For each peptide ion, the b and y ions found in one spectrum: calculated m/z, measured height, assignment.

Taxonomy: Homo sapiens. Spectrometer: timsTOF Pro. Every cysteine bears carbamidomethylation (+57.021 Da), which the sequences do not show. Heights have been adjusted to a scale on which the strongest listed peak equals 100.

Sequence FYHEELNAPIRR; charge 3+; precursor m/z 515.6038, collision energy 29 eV
271.1821 4 y4^2+
331.2201 34 y2
363.7221 25 y6^2+
448.1979 25 b3
484.7854 76 y8^2+
541.3569 22 y4
549.3067 100 y9^2+
577.2405 7 b4
612.3940 42 y5
617.8362 58 y10^2+
699.3679 26 y11^2+
706.2831 12 b5
726.4370 7 y6
819.3672 18 b6
839.5210 16 y7
933.4101 8 b7
1097.6062 4 y9

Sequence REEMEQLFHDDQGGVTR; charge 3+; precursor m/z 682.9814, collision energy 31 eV
286.1510 70 b2
338.1420 73 b5^2+
415.1936 38 b3
489.2780 12 y5
492.7283 52 y9^2+
546.2341 21 b4
600.7770 100 b9^2+
617.3365 11 y6
658.2904 69 b10^2+
675.2767 11 b5
715.8039 82 b11^2+
732.3635 27 y7
803.3352 21 b6
847.3904 53 y8
916.4193 10 b7
984.4493 42 y9
1063.4877 30 b8
1131.5178 51 y10

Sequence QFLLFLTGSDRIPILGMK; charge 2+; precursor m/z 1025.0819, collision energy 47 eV
276.1343 100 b2
335.1747 71 y3
389.2183 72 b3
448.2588 45 y4
502.3024 19 b4
649.3708 55 b5
658.3956 57 y6
762.4549 55 b6
863.5026 87 b7
927.5808 15 y8
1287.7090 27 y12

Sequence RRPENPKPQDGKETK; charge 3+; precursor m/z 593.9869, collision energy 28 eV
248.1605 57 y2
313.2095 100 b2
439.7514 93 b7^2+
451.7325 71 y8^2+
488.2778 85 b8^2+
505.2980 29 y4
539.3049 57 b4
562.3195 35 y5
609.8206 67 b10^2+
685.8492 13 y12^2+
702.3787 37 b12^2+
766.9000 73 b13^2+
878.4955 15 b7
902.4578 28 y8
1030.5527 67 y9
1127.6055 51 y10

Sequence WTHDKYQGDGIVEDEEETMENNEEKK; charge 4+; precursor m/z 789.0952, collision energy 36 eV
275.2078 100 y2
288.1343 13 b2
404.2504 27 y3
425.1932 13 b3
511.2346 82 y8^2+
540.2202 60 b4
561.7584 55 y9^2+
566.2463 89 b9^2+
594.7571 76 b10^2+
626.2797 48 y10^2+
647.3359 51 y5
651.2991 88 b11^2+
700.8333 49 b12^2+
755.3223 27 y12^2+
761.3788 43 y6
765.3546 80 b13^2+
812.8358 59 y13^2+
822.8681 76 b14^2+
877.3571 98 y14^2+
887.3894 28 b15^2+
890.4214 39 y7
926.8913 95 y15^2+
951.9106 79 b16^2+
959.4370 13 b7
983.4333 71 y16^2+
1011.9440 46 y17^2+
1016.4319 32 b17^2+
1016.4584 52 b8
1021.4619 12 y8
1097.9683 34 y19^2+
1122.5095 56 y9
1131.4854 57 b9
1243.5292 27 y21^2+
1251.5521 12 y10
1380.5947 13 y11

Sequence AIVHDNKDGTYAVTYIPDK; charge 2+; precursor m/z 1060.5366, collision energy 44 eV
262.1397 45 y2
359.1925 100 y3
421.2558 57 b4
472.2766 61 y4
536.2827 14 b5
635.3399 28 y5
650.3256 33 b6
736.3876 27 y6
778.4206 41 b7
835.4560 27 y7
893.4476 6 b8
906.4931 21 y8
1051.5167 68 b10
1214.5801 25 b11
1470.7474 14 y13
1485.7333 18 b14
1584.7904 24 y14

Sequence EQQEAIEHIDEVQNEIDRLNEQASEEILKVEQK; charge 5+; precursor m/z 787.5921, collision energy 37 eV
258.1085 41 b2
386.1670 20 b3
404.2140 75 y3
429.2764 51 y7^2+
493.7977 67 y8^2+
503.2824 100 y4
558.3190 8 y9^2+
586.2467 50 b5
597.2753 8 b10^2+
601.8350 31 y10^2+
631.3774 99 y5
637.3535 41 y11^2+
661.7966 39 b11^2+
699.3308 51 b6
701.3828 10 y12^2+
744.4614 93 y6
832.3815 39 b14^2+
857.5455 19 y7
953.4449 81 b16^2+
986.5881 39 y8
1015.0317 9 y17^2+
1071.5737 48 y18^2+
1115.6306 8 y9
1136.0950 55 y19^2+
1193.1165 42 y20^2+
1202.5724 22 b20^2+
1202.6627 55 y10
1257.1458 32 y21^2+
1331.1229 35 b22^2+

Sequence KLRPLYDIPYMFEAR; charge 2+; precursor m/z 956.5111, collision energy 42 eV
246.1561 65 y2
398.2874 100 b3
522.2671 69 y4
886.5145 85 b7
999.5986 65 b8
1026.5077 42 y8
1514.7349 85 y12

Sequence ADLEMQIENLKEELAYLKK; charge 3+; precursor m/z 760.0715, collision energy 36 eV
275.2078 5 y2
300.1554 60 b3
388.2918 49 y3
429.1980 56 b4
551.3552 41 y4
560.2385 25 b5
561.3319 38 y9^2+
617.8739 41 y10^2+
622.3923 63 y5
643.3265 12 b11^2+
674.8954 11 y11^2+
688.2971 50 b6
735.4763 26 y6
739.4167 26 y12^2+
772.3691 20 b13^2+
795.9587 54 y13^2+
801.3811 37 b7
828.9111 10 b14^2+
859.9880 33 y14^2+
864.4296 11 b15^2+
864.5189 30 y7
925.5082 63 y15^2+
930.4237 18 b8
990.0295 100 y16^2+
993.5615 4 y8
1002.5034 29 b17^2+
1044.4667 21 b9
1046.5715 40 y17^2+
1104.0851 42 y18^2+
1121.6565 16 y9
1157.5507 15 b10
1234.7406 4 y10
1285.6456 21 b11
1477.8260 4 y12
1590.9102 18 y13

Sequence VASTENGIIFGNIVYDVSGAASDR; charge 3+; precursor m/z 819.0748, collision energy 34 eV
377.1779 32 y3
381.6907 53 y8^2+
448.2150 54 y4
520.7358 64 y10^2+
576.2736 25 y6
663.3057 95 y7
762.3741 89 y8
772.3835 44 b8
877.4010 49 y9
885.4677 70 b9
1040.4644 100 y10
1139.5327 86 y11
1203.6005 75 b12

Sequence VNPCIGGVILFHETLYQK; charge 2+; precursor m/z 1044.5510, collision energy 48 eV
214.1186 91 b2
275.1714 48 y2
311.1714 29 b3
438.2347 66 y3
471.2020 100 b4
551.3188 33 y4
584.2861 83 b5
641.3076 6 b6
652.3665 65 y5
698.3290 14 b7
781.4091 39 y6
797.3975 40 b8
910.4815 7 b9
918.4680 59 y7
1023.5656 23 b10
1065.5364 24 y8
1178.6205 18 y9
1291.7045 24 y10
1307.6929 33 b12
1390.7729 12 y11
1436.7355 13 b13
1447.7944 24 y12
1504.8158 38 y13
1617.8999 21 y14

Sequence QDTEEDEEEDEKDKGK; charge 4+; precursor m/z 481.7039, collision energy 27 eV
244.0928 100 b2
332.2292 62 y3
345.1405 55 b3
410.2140 98 y7^2+
447.2562 56 y4
474.1831 16 b4
575.3511 82 y5
603.7779 41 y10^2+
661.2913 84 y11^2+
704.3937 89 y6
718.2526 50 b6
725.8126 30 y12^2+
819.4207 66 y7
1077.5059 48 y9